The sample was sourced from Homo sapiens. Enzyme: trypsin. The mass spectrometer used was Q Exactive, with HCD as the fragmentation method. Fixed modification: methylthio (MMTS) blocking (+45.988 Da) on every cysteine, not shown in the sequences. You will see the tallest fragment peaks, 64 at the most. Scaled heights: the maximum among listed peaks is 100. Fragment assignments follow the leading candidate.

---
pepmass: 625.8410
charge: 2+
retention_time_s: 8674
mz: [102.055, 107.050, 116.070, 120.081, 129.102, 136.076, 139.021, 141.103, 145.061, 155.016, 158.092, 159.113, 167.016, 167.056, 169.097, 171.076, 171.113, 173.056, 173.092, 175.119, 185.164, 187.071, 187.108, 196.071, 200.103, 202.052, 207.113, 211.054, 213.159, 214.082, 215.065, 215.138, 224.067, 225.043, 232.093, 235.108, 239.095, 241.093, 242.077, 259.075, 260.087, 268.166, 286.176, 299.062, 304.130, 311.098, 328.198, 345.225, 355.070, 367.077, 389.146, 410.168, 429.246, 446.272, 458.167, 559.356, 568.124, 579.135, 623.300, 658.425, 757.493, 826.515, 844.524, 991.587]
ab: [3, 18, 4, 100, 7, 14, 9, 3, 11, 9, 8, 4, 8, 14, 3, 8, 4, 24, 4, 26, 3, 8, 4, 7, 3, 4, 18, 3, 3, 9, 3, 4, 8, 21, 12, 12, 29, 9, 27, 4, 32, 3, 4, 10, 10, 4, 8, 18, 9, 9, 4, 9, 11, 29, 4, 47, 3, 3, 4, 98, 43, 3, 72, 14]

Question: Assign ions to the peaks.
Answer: 175.119 y1, 345.225 y3, 446.272 y4, 559.356 y5, 658.425 y6, 757.493 y7, 844.524 y8, 991.587 y9, 173.056 b2, 260.087 b3, 158.092 y1-NH3, 328.198 y3-NH3, 429.246 y4-NH3, 826.515 y8-H2O, 242.077 b3-H2O, 389.146 b4-H2O, 145.061 a2, 232.093 a3, 159.113 internal-SV-CO, 169.097 internal-SV-H2O, 171.113 internal-GL, 185.164 internal-VI-CO, 187.108 internal-SV, 207.113 internal-SF-CO, 213.159 internal-VI, 215.138 internal-IT, 235.108 internal-SF, 268.166 internal-SVV-H2O, 286.176 internal-SVV, 120.081 imm(F)

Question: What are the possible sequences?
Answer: DGSFSVVITGLR
Certainty: very strong, 99%